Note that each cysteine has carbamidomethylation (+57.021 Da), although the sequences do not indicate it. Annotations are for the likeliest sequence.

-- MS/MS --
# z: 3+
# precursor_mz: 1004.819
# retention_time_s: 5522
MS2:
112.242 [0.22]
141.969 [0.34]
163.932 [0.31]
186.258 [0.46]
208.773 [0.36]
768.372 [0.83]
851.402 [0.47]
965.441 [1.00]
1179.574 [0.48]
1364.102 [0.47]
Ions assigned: y13^2 = 768.372; y7 = 851.402; y8 = 965.441; y10 = 1179.574
Possible peptides:
#1 DIKDLVVYENSSNPVCTLNDTAQFNR - 60%

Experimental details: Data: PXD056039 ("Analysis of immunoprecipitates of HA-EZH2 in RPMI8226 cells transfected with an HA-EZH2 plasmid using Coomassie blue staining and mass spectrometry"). The sample was obtained from Homo sapiens. Conditions of this sample: strain: RPMI8226; material: myeloma cell line immunoprecipitate; genotype: transfected with HA-EZH2 plasmid; treatment: anti-HA immunoprecipitation (bait HA-EZH2); extract: anti-HA immunoprecipitate, SDS-PAGE gel band, trypsin digest. Cleaved with trypsin. Measured on LTQ Orbitrap (HCD).